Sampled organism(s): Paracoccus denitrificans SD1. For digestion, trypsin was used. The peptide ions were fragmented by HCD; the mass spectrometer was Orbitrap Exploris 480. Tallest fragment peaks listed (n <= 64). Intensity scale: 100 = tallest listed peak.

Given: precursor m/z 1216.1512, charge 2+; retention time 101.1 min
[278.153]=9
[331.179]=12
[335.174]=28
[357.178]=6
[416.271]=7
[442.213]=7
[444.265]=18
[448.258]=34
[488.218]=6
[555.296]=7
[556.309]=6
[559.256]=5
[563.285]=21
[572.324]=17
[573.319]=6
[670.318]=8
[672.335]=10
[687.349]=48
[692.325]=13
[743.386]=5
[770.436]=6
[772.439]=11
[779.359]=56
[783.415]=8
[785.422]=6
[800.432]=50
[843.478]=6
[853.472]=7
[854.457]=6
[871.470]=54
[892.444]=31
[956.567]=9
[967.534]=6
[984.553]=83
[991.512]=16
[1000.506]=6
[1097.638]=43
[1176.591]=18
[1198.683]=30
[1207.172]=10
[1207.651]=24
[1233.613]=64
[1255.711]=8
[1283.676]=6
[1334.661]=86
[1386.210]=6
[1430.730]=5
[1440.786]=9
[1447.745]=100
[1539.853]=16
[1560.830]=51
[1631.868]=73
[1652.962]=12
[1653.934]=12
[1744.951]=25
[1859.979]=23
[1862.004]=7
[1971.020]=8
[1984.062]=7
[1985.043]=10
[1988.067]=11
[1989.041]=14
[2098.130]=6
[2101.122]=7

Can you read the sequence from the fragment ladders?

The 2+ precursor at m/z 1216.1512 corresponds to a neutral mass of 2430.288 Da.

y series | from C-terminus | start H2O + H+ (19.018):
y2 278.153: +259.135 = a gap that fits K + M (order open)
y3 335.174: +57.021 = G
y4 448.258: +113.084 = L/I
y5 563.285: +115.027 = D
y6 692.325: +129.040 = E
y7 779.359: +87.034 = S
y8 892.444: +113.085 = L/I
y9 991.512: +99.068 = V
y11 1176.591: +185.079 = a gap that fits A + N, or G + Q (order open)
y12 1233.613: +57.022 = G
y13 1334.661: +101.048 = T
y14 1447.745: +113.084 = L/I
y15 1560.830: +113.085 = L/I
y16 1631.868: +71.038 = A
y17 1744.951: +113.083 = L/I
y18 1859.979: +115.028 = D
y20 2101.122: +241.143 = a gap that fits L/I + Q (order open)
Step from the final y ion to the whole peptide (MH+): 330.17 = a gap (residues unknown)

b ladder (N-terminus first), start = proton (1.007):
b 331.179: +330.172 = a gap (residues unknown)
b 444.265: +113.086 = L/I
b 572.324: +128.059 = Q
b 687.349: +115.025 = D
b 800.432: +113.083 = L/I
b 871.470: +71.038 = A
b 984.553: +113.083 = L/I
b 1097.638: +113.085 = L/I
b 1198.683: +101.045 = T
b 1255.711: +57.028 = G
b 1440.786: +185.075 = a gap that fits A + N, or G + Q (order open)
b 1539.853: +99.067 = V

Result: [330.172]LQDLALLTG[185.075]VLSEDLG[259.135], incomplete where a mass is shown. Read L as L or I.

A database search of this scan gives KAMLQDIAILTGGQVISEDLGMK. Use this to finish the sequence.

Gap 330.172 -> KAM (330.173)
Gap 185.075 -> GQ (185.080)
Gap 259.135 -> MK (259.135)
Calculated mass 2430.286 Da; observed 2430.288 Da.

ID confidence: very strong, 99%
Annotation: 278.153 -> y2, 335.174 -> y3, 448.258 -> y4, 563.285 -> y5, 692.325 -> y6, 779.359 -> y7, 892.444 -> y8, 991.512 -> y9, 1176.591 -> y11, 1233.613 -> y12, 1334.661 -> y13, 1447.745 -> y14, 1560.830 -> y15, 1631.868 -> y16, 1744.951 -> y17, 1859.979 -> y18, 2101.122 -> y20, 331.179 -> b3, 444.265 -> b4, 572.324 -> b5, 687.349 -> b6, 800.432 -> b7, 871.470 -> b8, 984.553 -> b9, 1097.638 -> b10, 1198.683 -> b11, 1255.711 -> b12, 1440.786 -> b14, 1539.853 -> b15, 770.436 -> b15²⁺, 1430.730 -> y14-NH3, 1971.020 -> y19-NH3, 555.296 -> b5-NH3, 670.318 -> b6-NH3, 967.534 -> b9-NH3, 416.271 -> a4, 772.439 -> a7, 843.478 -> a8, 357.178 -> int(LQD), 488.218 -> int(MLQD)